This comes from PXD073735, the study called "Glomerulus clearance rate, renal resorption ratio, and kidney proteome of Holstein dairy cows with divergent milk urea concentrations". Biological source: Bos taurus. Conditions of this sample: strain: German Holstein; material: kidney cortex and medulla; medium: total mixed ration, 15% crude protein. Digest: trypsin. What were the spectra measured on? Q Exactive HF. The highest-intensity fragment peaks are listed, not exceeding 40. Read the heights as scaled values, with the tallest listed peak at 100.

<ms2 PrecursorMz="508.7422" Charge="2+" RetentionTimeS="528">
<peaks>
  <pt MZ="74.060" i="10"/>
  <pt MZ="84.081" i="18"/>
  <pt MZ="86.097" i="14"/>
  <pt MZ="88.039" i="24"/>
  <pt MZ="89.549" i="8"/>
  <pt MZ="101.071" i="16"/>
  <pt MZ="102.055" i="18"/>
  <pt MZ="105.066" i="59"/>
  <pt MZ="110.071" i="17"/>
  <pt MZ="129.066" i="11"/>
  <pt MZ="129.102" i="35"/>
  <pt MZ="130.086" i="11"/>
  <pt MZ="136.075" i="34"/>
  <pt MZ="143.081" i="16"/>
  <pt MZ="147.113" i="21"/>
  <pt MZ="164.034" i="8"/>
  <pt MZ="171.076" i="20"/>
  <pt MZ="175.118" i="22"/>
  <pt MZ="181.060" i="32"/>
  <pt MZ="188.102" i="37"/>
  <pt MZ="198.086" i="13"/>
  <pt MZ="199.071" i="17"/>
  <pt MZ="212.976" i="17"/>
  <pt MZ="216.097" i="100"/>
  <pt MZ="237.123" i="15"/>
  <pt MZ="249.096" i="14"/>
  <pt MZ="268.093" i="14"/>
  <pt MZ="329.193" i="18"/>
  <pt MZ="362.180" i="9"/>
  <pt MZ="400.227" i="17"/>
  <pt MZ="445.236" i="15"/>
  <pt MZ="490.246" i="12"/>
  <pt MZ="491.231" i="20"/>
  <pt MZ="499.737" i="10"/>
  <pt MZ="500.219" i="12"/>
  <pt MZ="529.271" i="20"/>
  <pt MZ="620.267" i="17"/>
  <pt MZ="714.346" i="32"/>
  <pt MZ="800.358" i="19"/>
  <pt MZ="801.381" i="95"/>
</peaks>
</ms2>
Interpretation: SQSGGAEAPGR (firm)
Theoretical neutral mass: 1015.4683 Da
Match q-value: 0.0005
Protein match: Tankyrase 1 binding protein 1 (TNKS1BP1, A0A3Q1N4H7)
Position in protein: 1296-1306
Stretches of unproven order: S1-Q2, G4-A6, P9-G10
Assigned peaks: [(175.118, "y1 +R"), (329.193, "y3 +PG"), (400.227, "y4 +A"), (529.271, "y5 +E"), (714.346, "y8 +GGA"), (801.381, "y9 +S"), (216.097, "b2 +SQ"), (198.086, "b2-H2O"), (199.071, "b2-NH3"), (188.102, "a2"), (499.737, "precursor-H2O++"), (129.066, "internal GA"), (101.071, "imm(Q)"), (102.055, "imm(E)")]